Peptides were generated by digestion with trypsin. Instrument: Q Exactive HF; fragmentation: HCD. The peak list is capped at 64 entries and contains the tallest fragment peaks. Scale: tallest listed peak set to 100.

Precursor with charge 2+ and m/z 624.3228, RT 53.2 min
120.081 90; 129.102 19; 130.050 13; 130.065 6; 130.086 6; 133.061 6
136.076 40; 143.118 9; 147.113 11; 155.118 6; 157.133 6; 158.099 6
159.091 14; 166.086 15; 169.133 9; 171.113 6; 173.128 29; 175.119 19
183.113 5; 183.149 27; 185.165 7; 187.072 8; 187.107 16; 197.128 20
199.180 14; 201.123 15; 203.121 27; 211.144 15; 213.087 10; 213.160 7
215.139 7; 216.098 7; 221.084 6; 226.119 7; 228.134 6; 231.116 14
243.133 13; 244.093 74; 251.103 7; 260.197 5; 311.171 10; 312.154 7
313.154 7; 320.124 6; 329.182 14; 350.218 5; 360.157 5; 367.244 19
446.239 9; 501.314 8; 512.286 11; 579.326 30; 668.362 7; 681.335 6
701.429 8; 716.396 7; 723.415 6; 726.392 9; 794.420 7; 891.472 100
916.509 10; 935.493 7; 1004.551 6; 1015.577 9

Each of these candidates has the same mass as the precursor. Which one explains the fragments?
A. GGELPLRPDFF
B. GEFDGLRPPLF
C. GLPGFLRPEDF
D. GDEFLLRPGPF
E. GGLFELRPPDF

Option: A; peptide: GGELPLRPDFF.

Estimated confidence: 0.99
Peak assignments: 120.08 (imm(F)), 166.09 (y1), 216.10 (a3), 244.09 (b3), 313.15 (y2), 360.16 (int. PDF), 367.24 (int. PLR), 446.24 (y7++), 579.33 (int. PLRPD), 681.34 (y5), 723.42 (b7), 726.39 (int. PLRPDF), 794.42 (y6), 891.47 (y7), 935.49 (b9), 1004.55 (y8)